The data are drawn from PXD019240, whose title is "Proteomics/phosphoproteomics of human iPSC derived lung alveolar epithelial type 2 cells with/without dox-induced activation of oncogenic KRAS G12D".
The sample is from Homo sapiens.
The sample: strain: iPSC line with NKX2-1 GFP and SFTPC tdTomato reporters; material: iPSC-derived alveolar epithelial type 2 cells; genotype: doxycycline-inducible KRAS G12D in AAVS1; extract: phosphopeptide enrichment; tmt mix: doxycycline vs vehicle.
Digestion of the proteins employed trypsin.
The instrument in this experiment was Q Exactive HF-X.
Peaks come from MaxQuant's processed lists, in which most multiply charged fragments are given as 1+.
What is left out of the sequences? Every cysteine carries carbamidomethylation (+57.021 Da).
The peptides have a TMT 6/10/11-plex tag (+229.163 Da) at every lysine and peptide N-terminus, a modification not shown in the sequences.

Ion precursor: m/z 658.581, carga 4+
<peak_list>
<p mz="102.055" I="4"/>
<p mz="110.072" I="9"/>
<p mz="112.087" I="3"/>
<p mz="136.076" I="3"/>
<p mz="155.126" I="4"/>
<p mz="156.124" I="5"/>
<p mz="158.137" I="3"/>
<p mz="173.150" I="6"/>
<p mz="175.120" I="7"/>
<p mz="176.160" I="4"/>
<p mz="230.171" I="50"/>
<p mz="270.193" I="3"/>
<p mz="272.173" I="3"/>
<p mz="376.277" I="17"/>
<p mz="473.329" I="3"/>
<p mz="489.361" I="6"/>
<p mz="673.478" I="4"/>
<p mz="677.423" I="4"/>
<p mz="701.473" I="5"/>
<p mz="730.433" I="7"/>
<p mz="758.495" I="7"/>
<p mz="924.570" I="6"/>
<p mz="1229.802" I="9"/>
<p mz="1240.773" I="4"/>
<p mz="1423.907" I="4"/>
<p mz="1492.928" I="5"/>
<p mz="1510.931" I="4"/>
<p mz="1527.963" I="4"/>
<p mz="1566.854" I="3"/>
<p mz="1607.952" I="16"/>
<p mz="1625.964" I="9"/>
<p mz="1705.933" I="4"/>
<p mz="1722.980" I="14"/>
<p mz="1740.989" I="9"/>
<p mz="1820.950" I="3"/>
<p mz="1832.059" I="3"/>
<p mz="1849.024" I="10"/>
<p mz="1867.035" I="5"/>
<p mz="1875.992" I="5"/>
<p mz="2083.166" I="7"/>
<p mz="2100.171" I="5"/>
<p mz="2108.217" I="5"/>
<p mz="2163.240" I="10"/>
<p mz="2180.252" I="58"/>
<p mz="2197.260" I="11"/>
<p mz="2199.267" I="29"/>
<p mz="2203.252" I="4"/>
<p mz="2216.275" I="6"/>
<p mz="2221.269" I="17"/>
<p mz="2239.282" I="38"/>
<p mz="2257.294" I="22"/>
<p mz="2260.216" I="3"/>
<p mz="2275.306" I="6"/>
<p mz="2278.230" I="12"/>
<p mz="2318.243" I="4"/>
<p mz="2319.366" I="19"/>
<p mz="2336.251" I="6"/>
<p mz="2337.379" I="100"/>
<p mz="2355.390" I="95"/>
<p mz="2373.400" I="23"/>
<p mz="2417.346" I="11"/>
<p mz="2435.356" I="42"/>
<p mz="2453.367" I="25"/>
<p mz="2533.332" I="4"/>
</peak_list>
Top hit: NKGPS(+79.97)KAAS(+79.97)DDGS(+79.97)LK
Probability: 0.85
Modifications: phosphorylation on S5, phosphorylation on S9 and phosphorylation on S13 | Monoisotopic mass: 2630.2931 Da | Share of listed intensity explained: 14% | Backbone bonds with an ion: 4 of 14 | From protein: Unconventional myosin-XVIIIa (MYO18A, Q92614) | Location: 1990-2004 | Protein's organism: Homo sapiens
Fragment assignments:
230.171	whole tag
376.277	y1
489.361	y2
673.478	a2
701.473	b2
730.433	y5-98
758.495	b3
924.570	b5-98
1423.907	b8-98
1705.933	b10-98
1820.950	b11-98